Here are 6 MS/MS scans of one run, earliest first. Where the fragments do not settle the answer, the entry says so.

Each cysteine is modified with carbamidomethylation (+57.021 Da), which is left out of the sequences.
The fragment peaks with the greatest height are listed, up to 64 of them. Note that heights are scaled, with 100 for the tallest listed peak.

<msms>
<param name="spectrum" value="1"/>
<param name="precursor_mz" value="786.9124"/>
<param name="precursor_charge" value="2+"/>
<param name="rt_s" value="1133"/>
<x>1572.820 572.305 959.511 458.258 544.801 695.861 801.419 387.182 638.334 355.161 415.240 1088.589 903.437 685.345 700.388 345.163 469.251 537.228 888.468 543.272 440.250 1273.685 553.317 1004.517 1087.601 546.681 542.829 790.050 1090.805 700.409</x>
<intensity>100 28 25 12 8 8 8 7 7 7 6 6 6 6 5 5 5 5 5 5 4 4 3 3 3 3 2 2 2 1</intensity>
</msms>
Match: AIDSVGAASTKPPSGSK, good
Monoisotopic mass: 1571.8155 Da; Backbone bonds with an ion: 7 of 16; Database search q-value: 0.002; Protein match: Type I secretion outer membrane protein rsaFb (rsaFb, A0A0H3C7S5); Position in protein: 467-483; Termini: one end was not made by the enzyme
Fragment ions: 387.182 -> b4, 543.272 -> b6, 572.305 -> y6, 685.345 -> b8, 700.388 -> y7, 888.468 -> y9, 959.511 -> y10, 1273.685 -> y14

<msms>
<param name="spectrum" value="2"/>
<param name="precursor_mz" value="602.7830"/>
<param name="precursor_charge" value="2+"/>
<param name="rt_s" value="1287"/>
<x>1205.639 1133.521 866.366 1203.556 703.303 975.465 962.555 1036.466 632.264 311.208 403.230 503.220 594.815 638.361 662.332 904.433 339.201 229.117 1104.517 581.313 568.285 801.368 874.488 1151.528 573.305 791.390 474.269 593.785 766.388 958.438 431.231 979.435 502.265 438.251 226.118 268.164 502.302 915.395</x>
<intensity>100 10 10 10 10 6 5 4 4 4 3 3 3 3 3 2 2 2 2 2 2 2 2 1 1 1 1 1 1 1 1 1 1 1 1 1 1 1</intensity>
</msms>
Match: APGLYAESSN[Ammonia-loss]GR, fair
Fragment ions: 226.118 -> b3, 268.164 -> internal PGL, 311.208 -> a4, 339.201 -> b4, 431.231 -> internal PGLY, 474.269 -> a5, 502.265 -> b5, 503.220 -> y5, 573.305 -> b6, 593.785 -> parent-H2O 2+, 632.264 -> y6, 703.303 -> y7, 866.366 -> y8, 979.435 -> y9, 1036.466 -> y10, 1133.521 -> y11

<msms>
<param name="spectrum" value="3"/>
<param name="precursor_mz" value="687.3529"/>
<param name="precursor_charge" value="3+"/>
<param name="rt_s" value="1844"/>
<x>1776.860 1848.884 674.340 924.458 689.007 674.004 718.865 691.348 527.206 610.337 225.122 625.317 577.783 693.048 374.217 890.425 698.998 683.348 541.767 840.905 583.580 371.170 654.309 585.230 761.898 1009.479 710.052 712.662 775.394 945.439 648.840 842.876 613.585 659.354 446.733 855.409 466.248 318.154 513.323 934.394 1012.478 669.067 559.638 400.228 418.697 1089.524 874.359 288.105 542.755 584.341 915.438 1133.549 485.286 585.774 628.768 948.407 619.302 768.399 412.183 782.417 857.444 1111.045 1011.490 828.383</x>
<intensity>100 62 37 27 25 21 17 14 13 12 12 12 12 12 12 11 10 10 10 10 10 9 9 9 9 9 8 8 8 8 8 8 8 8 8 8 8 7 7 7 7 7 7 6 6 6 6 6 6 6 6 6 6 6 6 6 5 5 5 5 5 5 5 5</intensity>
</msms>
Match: VIAPDGAADKIQN[Deamidated]AATGQYR, speculative or VIAPDGAADKIQ[Deamidated]NAATGQYR, speculative
Localization is not certain.
Fragment ions under the best match: 412.183 -> internal PDGAA, 466.248 -> y3, 674.340 -> b14-H2O 2+, 683.348 -> b14 2+, 718.865 -> b15 2+, 915.438 -> y18-H2O 2+, 924.458 -> y18 2+, 1009.479 -> y9, 1776.860 -> y17

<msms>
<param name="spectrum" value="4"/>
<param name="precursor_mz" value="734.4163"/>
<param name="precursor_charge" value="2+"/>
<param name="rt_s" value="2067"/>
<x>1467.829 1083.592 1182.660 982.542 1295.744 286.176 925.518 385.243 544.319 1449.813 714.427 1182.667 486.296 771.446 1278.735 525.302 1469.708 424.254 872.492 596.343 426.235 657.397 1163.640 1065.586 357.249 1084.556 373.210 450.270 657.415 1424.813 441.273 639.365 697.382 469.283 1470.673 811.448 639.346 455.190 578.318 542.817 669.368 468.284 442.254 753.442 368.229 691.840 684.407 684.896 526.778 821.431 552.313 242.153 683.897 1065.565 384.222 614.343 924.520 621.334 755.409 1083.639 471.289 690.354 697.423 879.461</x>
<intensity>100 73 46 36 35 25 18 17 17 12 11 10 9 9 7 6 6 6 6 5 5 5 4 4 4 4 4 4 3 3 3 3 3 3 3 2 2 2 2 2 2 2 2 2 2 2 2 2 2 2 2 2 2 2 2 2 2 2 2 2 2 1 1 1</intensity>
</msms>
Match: TALVTGAT[Dehydrated]GGIGGAIAR, fair
Fragment ions: 286.176 -> b3, 357.249 -> a4, 385.243 -> b4, 468.284 -> b5-H2O, 486.296 -> b5, 525.302 -> b6-H2O, 544.319 -> y6, 596.343 -> b7-H2O, 614.343 -> b7, 639.365 -> y15-H2O 2+, 657.397 -> y7, 683.897 -> y16 2+, 697.382 -> b8, 714.427 -> y8, 771.446 -> y9, 924.520 -> b11, 925.518 -> y11, 982.542 -> y12, 1065.586 -> y13-H2O, 1083.592 -> y13, 1182.660 -> y14, 1278.735 -> y15-NH3, 1295.744 -> y15, 1467.829 -> parent

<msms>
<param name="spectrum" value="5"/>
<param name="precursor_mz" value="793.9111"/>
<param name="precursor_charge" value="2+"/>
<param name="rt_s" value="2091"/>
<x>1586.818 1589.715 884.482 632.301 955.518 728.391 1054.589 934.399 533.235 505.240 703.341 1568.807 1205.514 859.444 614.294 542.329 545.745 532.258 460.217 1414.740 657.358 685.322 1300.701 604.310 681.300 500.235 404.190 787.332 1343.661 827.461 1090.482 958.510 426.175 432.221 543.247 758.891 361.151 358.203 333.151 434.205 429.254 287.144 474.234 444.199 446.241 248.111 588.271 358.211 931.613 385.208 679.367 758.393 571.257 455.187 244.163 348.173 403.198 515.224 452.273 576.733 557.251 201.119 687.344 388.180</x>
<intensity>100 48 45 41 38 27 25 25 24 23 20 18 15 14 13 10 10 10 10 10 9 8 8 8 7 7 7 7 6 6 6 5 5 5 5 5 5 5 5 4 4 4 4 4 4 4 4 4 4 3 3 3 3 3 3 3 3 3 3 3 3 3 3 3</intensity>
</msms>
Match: ATGGT[Dehydrated]YVAGVADLANPK, fair
Fragment ions: 244.163 -> y2, 358.211 -> y3, 361.151 -> internal GGT[Dehydrated]Y, 403.198 -> internal GT[Dehydrated]YV, 429.254 -> y4, 505.240 -> a6, 515.224 -> b6-H2O, 533.235 -> b6, 542.329 -> y5, 604.310 -> a7, 614.294 -> b7-H2O, 632.301 -> b7, 657.358 -> y6, 679.367 -> y14 2+, 685.322 -> b8-H2O, 703.341 -> b8, 728.391 -> y7, 758.393 -> y16 2+, 758.891 -> y16 2+ M+1, 827.461 -> y8, 859.444 -> b10, 884.482 -> y9, 955.518 -> y10, 1054.589 -> y11, 1300.701 -> y13, 1343.661 -> b15, 1414.740 -> y15, 1586.818 -> parent

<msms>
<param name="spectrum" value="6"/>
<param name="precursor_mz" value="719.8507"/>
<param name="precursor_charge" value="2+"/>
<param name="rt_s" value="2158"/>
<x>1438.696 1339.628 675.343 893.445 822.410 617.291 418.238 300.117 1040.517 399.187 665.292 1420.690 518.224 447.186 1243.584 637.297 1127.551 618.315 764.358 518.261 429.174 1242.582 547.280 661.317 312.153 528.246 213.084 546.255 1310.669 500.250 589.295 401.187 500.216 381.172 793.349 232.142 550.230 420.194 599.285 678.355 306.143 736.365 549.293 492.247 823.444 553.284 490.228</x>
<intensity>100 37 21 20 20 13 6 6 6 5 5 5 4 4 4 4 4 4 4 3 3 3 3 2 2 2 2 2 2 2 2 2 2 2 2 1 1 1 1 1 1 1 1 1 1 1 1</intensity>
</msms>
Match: VPDSFAFGAQ[Deamidated]SVGR, firm
Monoisotopic mass: 1437.6888 Da; Backbone bonds with an ion: 11 of 13; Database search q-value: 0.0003; Protein match: TonB-dependent outer membrane channel HutA (hutA, A0A0H3CA06); Position in protein: 126-139
Fragment ions: 232.142 -> y2, 300.117 -> internal PDS, 306.143 -> internal SFA, 312.153 -> b3, 381.172 -> b4-H2O, 399.187 -> b4, 418.238 -> y4, 447.186 -> internal PDSF, 518.224 -> internal PDSFA, 518.261 -> a5, 528.246 -> b5-H2O, 546.255 -> b5, 547.280 -> y5, 589.295 -> a6, 599.285 -> b6-H2O, 617.291 -> b6, 618.315 -> y6, 661.317 -> y13-H2O 2+, 665.292 -> internal PDSFAF, 675.343 -> y7, 736.365 -> a7, 764.358 -> b7, 822.410 -> y8, 893.445 -> y9, 1040.517 -> y10, 1127.551 -> y11, 1242.582 -> y12, 1243.584 -> y12 M+1, 1339.628 -> y13, 1438.696 -> parent

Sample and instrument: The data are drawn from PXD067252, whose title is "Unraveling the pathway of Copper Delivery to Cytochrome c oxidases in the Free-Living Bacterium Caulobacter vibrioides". The sample comes from Caulobacter vibrioides NA1000. Sample conditions: strain: NA1000; material: whole cells. Digestion: trypsin. Tandem mass spectra were obtained on timsTOF Pro.